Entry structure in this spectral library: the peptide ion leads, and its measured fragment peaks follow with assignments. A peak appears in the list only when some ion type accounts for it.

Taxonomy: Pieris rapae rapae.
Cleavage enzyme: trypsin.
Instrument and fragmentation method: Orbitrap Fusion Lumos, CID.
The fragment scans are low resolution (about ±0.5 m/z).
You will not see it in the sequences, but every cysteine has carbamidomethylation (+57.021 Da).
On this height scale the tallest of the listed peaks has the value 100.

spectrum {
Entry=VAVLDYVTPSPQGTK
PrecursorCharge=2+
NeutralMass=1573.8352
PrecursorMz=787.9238
idx;m/z;интенсивность;отнесение
1;530.26;24.72;y_5
2;661.22;27.86;b_6
3;714.31;100.00;y_7
4;715.25;22.80;y_7+i
5;760.37;67.75;b_7
6;761.33;19.56;b_7+i
7;815.33;96.08;y_8
8;816.21;29.63;y_8+i
9;843.33;20.67;b_8-18
10;844.24;13.50;b_8-18+i
11;861.34;28.49;b_8
12;914.42;30.05;y_9
13;915.40;11.32;y_9+i
14;1045.40;13.88;b_10
15;1077.35;24.20;y_10
16;1305.58;7.91;y_12
}
Chance of being right: 0.99

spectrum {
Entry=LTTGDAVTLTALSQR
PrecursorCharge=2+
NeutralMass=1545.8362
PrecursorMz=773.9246
idx;m/z;интенсивность;отнесение
1;390.18;48.02;y_3
2;391.03;7.71;y_3+i
3;503.16;18.24;y_4
4;574.18;44.56;y_5
5;675.28;60.01;y_6
6;717.48;13.24;y_14^2
7;741.33;32.81;b_8-18
8;742.17;8.82;b_8-18+i
9;759.40;15.17;b_8
10;764.55;81.93;prec-18^2
11;788.39;21.00;y_7
12;789.36;13.83;y_7+i
13;854.36;15.12;b_9-18
14;871.45;8.20;y_8-18
15;872.42;23.44;b_9
16;889.46;100.00;y_8
17;890.49;25.12;y_8+i
18;988.48;33.91;y_9
19;989.61;16.80;y_9+i
20;1044.47;10.75;b_11
21;1059.67;18.03;y_10
}
Chance of being right: 0.99

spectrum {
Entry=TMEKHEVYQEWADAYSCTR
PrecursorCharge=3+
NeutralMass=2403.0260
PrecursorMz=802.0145
idx;m/z;интенсивность;отнесение
1;361.99;19.61;b_3
2;686.36;45.79;y_5
3;731.23;43.95;b_11^2
4;756.46;22.45;b_6
5;757.24;31.30;y_6
6;758.24;13.72;y_6+i
7;766.81;100.00;b_12^2
8;859.67;49.85;b_14^2
9;872.22;42.17;y_7
10;941.70;27.56;b_15^2
11;943.26;20.21;y_8
12;1022.00;20.09;y_16^2
13;1086.51;54.98;y_17^2
}
Chance of being right: 0.99

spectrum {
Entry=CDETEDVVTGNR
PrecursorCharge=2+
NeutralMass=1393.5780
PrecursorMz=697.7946
idx;m/z;интенсивность;отнесение
1;346.08;25.26;y_3
2;405.09;25.38;b_3
3;430.10;10.11;y_4-17
4;447.15;74.00;y_4
5;448.14;21.49;y_4+i
6;506.11;17.05;b_4
7;506.99;7.22;b_4+i
8;546.25;61.19;y_5
9;547.12;17.66;y_5+i
10;688.48;100.00;prec-18^2
11;760.30;20.51;y_7
12;831.20;19.55;b_7-18
13;849.25;24.35;b_7
14;889.34;27.20;y_8
15;930.35;17.01;b_8-18
16;948.19;38.91;b_8
17;949.20;10.49;b_8+i
18;1119.40;16.66;y_10
19;1120.42;8.53;y_10+i
}
Chance of being right: 0.99